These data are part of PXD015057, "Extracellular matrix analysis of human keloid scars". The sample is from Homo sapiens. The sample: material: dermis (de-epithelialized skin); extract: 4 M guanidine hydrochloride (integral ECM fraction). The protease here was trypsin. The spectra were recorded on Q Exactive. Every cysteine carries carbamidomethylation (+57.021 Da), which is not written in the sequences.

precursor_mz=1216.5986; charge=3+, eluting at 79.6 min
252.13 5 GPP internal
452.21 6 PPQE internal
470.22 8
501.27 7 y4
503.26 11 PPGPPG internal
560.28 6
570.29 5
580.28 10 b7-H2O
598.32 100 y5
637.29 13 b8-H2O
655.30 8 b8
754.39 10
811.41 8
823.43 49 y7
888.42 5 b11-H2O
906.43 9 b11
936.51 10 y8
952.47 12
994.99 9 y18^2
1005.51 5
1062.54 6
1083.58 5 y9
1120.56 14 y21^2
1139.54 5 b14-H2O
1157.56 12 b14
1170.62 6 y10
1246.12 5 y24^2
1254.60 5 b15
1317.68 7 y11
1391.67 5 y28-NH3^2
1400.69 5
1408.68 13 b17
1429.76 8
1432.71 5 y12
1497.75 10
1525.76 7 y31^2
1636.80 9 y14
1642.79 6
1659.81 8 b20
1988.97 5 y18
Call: TGDAGPVGPPGPPGPPGPPGPPSAGFDFSFLPQPPQEK - probable
Mods: none | Chemical formula: C169H243N41O50 | Theoretical neutral mass: 3646.7732 Da | Mass error: +0.2 ppm | Share of listed intensity explained: 80% | Taxon: Homo sapiens | Observed mass: 3646.774 Da